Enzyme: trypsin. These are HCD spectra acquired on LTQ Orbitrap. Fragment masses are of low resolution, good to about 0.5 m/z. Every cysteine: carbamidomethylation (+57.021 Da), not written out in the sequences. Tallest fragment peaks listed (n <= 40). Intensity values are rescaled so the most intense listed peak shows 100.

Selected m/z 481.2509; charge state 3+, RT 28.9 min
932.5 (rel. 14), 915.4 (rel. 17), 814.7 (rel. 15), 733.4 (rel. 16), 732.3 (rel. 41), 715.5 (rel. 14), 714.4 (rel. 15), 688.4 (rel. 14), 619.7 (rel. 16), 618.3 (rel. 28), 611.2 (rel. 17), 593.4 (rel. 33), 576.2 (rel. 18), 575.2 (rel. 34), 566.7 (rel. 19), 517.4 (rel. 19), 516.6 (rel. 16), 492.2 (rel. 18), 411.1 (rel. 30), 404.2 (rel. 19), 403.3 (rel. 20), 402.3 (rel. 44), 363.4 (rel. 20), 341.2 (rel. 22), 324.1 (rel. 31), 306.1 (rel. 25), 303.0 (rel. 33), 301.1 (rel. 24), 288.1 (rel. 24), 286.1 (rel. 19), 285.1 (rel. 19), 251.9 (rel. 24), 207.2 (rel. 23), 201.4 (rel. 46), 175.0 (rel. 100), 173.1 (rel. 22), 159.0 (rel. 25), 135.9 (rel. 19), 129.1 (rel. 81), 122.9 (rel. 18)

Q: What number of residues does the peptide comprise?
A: Residues: 13.

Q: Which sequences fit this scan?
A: EGHSVTVNTDVKR [secure]

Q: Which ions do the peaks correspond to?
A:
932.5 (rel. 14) y8, 915.4 (rel. 17) y8-17, 814.7 (rel. 15) unknown, 733.4 (rel. 16) y6 M+1, 732.3 (rel. 41) y6, 715.5 (rel. 14) unknown, 714.4 (rel. 15) unknown, 688.4 (rel. 14) unknown, 619.7 (rel. 16) unknown, 618.3 (rel. 28) y5, 611.2 (rel. 17) b6, 593.4 (rel. 33) unknown, 576.2 (rel. 18) unknown, 575.2 (rel. 34) unknown, 566.7 (rel. 19) unknown, 517.4 (rel. 19) unknown, 516.6 (rel. 16) y9^2, 492.2 (rel. 18) b5-18, 411.1 (rel. 30) b4, 404.2 (rel. 19) unknown, 403.3 (rel. 20) unknown, 402.3 (rel. 44) y3, 363.4 (rel. 20) unknown, 341.2 (rel. 22) unknown, 324.1 (rel. 31) b3, 306.1 (rel. 25) b6^2 or b3-18, 303.0 (rel. 33) y2, 301.1 (rel. 24) unknown, 288.1 (rel. 24) unknown, 286.1 (rel. 19) unknown, 285.1 (rel. 19) y2-18, 251.9 (rel. 24) unknown, 207.2 (rel. 23) unknown, 201.4 (rel. 46) unknown, 175.0 (rel. 100) y1, 173.1 (rel. 22) unknown, 159.0 (rel. 25) a2, 135.9 (rel. 19) unknown, 129.1 (rel. 81) unknown, 122.9 (rel. 18) unknown

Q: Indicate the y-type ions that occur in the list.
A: y1, y2, y3, y5, y6, y8 and y9.

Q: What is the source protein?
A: Si:ch211-209l18.4 (si:ch211-209l18.4, A0A0R4IX71), residues 154 to 166.